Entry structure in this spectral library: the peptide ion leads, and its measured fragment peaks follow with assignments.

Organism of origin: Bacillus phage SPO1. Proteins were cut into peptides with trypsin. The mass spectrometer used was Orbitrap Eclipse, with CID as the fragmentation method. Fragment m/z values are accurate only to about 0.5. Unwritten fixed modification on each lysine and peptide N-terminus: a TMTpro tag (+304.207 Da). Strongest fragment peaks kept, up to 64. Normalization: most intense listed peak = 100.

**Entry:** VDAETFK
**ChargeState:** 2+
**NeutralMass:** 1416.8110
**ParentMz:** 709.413
idx | m/z | intensity [%] | Annotation
1 | 230.1 | 6.9 | 
2 | 305.0 | 5.5 | 
3 | 376.3 | 10.6 | a1
4 | 388.2 | 4.1 | 
5 | 404.1 | 29.1 | b1
6 | 418.0 | 3.0 | 
7 | 451.1 | 32.4 | y1
8 | 452.1 | 6.1 | y1 isotope
9 | 519.2 | 78.0 | b2
10 | 590.1 | 18.3 | b3
11 | 598.1 | 23.0 | y2
12 | 599.3 | 3.4 | 
13 | 609.4 | 5.1 | 
14 | 634.4 | 5.5 | 
15 | 638.2 | 3.2 | 
16 | 643.4 | 5.1 | 
17 | 656.0 | 11.7 | 
18 | 660.2 | 5.2 | 
19 | 665.3 | 4.6 | 
20 | 666.3 | 5.1 | 
21 | 670.2 | 7.8 | 
22 | 670.9 | 3.0 | 
23 | 676.4 | 54.9 | 
24 | 687.1 | 3.6 | 
25 | 687.9 | 5.8 | 
26 | 691.3 | 25.4 | 
27 | 692.8 | 4.9 | 
28 | 694.5 | 4.2 | 
29 | 697.2 | 3.8 | 
30 | 699.2 | 23.5 | y3
31 | 700.3 | 24.5 | prec-H2O 2+
32 | 719.1 | 15.7 | b4
33 | 744.5 | 2.9 | 
34 | 802.0 | 5.0 | 
35 | 810.3 | 4.2 | y4-H2O
36 | 820.0 | 14.1 | b5
37 | 828.3 | 15.2 | y4
38 | 899.4 | 90.6 | y5
39 | 949.3 | 11.3 | b6-H2O
40 | 967.2 | 16.9 | b6
41 | 968.4 | 3.0 | b6 isotope
42 | 976.4 | 3.1 | 
43 | 997.3 | 3.4 | y6-NH3
44 | 1014.1 | 100.0 | y6
45 | 1015.2 | 6.6 | y6 isotope
46 | 1113.5 | 11.7 | 
47 | 1170.3 | 3.6 | 
48 | 1185.4 | 9.2 | 
49 | 1186.4 | 3.0 | 
50 | 1188.5 | 19.0 | 
51 | 1239.3 | 4.4 | 
52 | 1242.3 | 3.7 | 
53 | 1243.5 | 3.3 | 
54 | 1244.4 | 3.5 | 
55 | 1245.5 | 6.6 | 
56 | 1256.3 | 15.5 | 
57 | 1257.4 | 53.6 | 
58 | 1258.5 | 27.8 | 
59 | 1259.5 | 20.6 | 
60 | 1260.5 | 40.8 | 
61 | 1261.5 | 35.6 | 
62 | 1262.4 | 51.1 | 
63 | 1263.4 | 46.6 | 
64 | 1264.3 | 9.2 | 
//
Confidence in the match: high